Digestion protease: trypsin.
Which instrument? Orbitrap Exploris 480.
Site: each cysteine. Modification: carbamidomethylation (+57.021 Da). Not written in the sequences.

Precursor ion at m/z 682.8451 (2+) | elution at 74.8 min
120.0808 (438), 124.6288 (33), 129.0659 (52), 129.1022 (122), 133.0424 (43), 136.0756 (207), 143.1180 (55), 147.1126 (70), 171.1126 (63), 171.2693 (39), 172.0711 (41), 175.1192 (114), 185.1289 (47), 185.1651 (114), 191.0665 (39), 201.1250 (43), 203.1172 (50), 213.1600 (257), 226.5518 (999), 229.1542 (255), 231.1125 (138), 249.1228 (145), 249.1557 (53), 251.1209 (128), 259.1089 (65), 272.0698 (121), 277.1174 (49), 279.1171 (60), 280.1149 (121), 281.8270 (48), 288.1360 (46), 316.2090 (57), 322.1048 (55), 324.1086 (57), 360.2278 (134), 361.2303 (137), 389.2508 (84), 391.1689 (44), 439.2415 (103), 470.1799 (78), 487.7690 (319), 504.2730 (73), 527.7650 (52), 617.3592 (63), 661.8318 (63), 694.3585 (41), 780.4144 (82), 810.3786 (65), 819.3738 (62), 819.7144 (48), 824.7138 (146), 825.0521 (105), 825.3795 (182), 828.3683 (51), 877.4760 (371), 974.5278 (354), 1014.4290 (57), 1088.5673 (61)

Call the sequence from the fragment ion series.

Since the precursor at m/z 682.8451 has charge 2+, its neutral mass is 1363.676 Da.

From a start of water plus a proton (19.018), the y ions read from the C-terminal end:
y1 175.1192: +156.1014 = R
y3 389.2508: +214.1316 = tentatively L/I + T, order unknown
y4 504.2730: +115.0222 = D
y5 617.3592: +113.0862 = L/I
y6 780.4144: +163.0552 = Y
y7 877.4760: +97.0616 = P
y8 974.5278: +97.0518 = P
y9 1088.5673: +114.0395 = N
Difference between MH+ and the last y ion: 276.12 = tentatively E + F, order unknown

These singly charged ions give only part of the sequence: (276.12 Da)NPPYLD(214.1316 Da)R. L = Leu or Ile.

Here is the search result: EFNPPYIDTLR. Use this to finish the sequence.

- EF: calculated 276.111, observed 276.12
- TL: calculated 214.132, observed 214.1316
Calculated mass 1363.677 Da; observed 1363.676 Da.

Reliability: high
Fragment annotation: {"y1": 175.1192, "y3": 389.2508, "y4": 504.2730, "y5": 617.3592, "y6": 780.4144, "y7": 877.4760, "y7(2+)": 439.2415, "y8": 974.5278, "y8(2+)": 487.7690, "y9": 1088.5673, "b2": 277.1174, "b2-H2O": 259.1089, "a2": 249.1228, "immonium F": 120.0808, "immonium Y": 136.0756}